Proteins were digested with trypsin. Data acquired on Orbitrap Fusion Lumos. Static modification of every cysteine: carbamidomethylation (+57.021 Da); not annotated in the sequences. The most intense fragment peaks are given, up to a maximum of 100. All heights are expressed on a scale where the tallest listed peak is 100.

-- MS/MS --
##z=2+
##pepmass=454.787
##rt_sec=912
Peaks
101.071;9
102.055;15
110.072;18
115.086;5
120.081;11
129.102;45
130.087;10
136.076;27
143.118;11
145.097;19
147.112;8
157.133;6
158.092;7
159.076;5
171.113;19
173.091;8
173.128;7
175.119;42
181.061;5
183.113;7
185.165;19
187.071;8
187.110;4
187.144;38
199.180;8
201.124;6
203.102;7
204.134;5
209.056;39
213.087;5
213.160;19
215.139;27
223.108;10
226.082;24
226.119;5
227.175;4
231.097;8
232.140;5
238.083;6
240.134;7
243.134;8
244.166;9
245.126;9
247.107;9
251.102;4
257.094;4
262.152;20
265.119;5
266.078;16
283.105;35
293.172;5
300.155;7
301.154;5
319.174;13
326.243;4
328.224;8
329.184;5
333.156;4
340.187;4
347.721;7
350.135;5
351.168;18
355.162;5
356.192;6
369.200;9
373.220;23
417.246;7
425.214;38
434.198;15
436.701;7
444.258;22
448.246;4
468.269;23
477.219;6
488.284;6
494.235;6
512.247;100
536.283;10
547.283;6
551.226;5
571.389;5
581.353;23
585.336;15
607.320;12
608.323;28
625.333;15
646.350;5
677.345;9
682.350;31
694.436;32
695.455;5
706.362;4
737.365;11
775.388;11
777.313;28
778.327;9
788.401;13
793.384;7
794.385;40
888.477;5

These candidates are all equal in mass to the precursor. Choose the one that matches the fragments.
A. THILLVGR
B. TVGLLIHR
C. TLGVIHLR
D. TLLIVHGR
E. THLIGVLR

Answer: D
Looking at matched b and y ions, we get 2 for A, 2 for B, 4 for C, 9 for D and 1 for E.

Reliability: 99%
Assigned peaks:
- Imm-H, 110.072
- y1-NH3, 158.092
- y1, 175.119
- a2, 187.144
- b2, 215.139
- y2, 232.140
- b3, 328.224
- y6++, 347.721
- y3, 369.200
- y4, 468.269
- y5, 581.353
- y6, 694.436
Probable second peptide in the scan: TADGKIEVLDGSR (3+, m/z 454.24): b2 173.091, y2 262.152, y3 319.174, y4 434.198, y5 547.283, y6 646.350, y8 888.477